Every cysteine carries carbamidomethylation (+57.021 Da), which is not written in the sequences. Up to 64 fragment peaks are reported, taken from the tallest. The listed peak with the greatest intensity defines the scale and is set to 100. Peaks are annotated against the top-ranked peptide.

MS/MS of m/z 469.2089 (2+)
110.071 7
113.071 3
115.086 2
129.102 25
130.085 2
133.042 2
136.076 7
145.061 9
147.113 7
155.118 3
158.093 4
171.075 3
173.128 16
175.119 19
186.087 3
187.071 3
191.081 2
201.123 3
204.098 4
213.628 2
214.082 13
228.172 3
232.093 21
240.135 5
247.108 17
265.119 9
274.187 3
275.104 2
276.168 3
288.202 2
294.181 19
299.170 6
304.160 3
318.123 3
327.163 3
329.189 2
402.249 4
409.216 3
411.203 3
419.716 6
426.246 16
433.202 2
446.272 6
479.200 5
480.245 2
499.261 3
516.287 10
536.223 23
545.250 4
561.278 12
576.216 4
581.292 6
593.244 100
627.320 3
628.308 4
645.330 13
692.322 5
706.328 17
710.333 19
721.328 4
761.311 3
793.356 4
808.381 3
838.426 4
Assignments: 133.042 [C(cam) immonium], 145.061 [b2], 158.093 [y1-NH3], 173.128 [SL-CO internal], 175.119 [y1], 201.123 [SL internal], 204.098 [a3], 214.082 [b3-H2O], 232.093 [b3], 318.123 [y2-NH3], 327.163 [b4-H2O], 479.200 [y4], 536.223 [y5], 576.216 [y6-NH3], 593.244 [y6], 706.328 [y7], 793.356 [y8]
Top hit: SGSLGGGSCR [confident]
Mods: only the fixed ones
Molecular formula: C34H60N14O15S
Monoisotopic mass: 936.4083 Da
Error: -5.4 ppm
Share of listed intensity explained: 47%
Bonds covered: 6 of 9
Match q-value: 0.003
Precursor neutral mass: 936.403 Da
Order not fixed by the main ion series: S1-G2, G7-C9

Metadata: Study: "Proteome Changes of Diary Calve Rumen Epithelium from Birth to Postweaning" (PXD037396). The sample analysed here came from Bos taurus. enzyme=trypsin. Instrument: Q Exactive HF, HCD.